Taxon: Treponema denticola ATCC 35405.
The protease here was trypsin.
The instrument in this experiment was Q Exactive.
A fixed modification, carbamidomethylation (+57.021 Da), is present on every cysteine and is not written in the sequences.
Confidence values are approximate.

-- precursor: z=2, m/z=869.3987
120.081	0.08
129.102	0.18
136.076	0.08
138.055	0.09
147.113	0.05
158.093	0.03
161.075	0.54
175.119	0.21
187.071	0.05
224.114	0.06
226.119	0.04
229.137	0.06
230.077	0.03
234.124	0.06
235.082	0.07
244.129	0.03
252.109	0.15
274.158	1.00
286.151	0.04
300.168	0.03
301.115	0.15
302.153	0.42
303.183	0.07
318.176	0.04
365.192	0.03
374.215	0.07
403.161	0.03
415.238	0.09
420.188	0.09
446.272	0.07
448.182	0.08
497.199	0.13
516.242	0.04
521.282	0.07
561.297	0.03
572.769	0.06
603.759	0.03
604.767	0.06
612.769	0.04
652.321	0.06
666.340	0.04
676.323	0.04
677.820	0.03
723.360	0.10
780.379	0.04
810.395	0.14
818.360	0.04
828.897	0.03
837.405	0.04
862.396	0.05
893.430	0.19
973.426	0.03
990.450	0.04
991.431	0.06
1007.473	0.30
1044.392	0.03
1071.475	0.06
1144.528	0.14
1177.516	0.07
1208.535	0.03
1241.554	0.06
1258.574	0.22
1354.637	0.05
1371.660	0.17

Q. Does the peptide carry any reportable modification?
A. Yes, the following: acetylation on the N-terminus, oxidation on M1 and oxidation on M7.

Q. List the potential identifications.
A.
#1 [Acetyl]-M[Oxidation]IINHNM[Oxidation]SAMFAQR (0.99)

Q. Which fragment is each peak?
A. 120.081 -> imm. F, 158.093 -> y1-17, 175.119 -> y1, 286.151 -> y2-17, 303.183 -> y2, 374.215 -> y3, 521.282 -> y4, 572.769 -> y10-64^2, 604.767 -> y10^2, 652.321 -> y5, 723.360 -> y6, 810.395 -> y7, 893.430 -> y8-64, 1007.473 -> y9-64, 1071.475 -> y9, 1144.528 -> y10-64, 1208.535 -> y10, 1258.574 -> y11-64, 1371.660 -> y12-64

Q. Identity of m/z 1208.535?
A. The signal at m/z 1208.535 corresponds to y10, namely the last 10 residues (HNMSAMFAQR), charge 1+.

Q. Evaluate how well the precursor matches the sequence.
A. The mass error is +1.8 ppm, as the calculated m/z is 869.3971.

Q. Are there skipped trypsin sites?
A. No site was missed.

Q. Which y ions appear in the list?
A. y1, y2, y3, y4, y5, y6, y7, y9 and y10.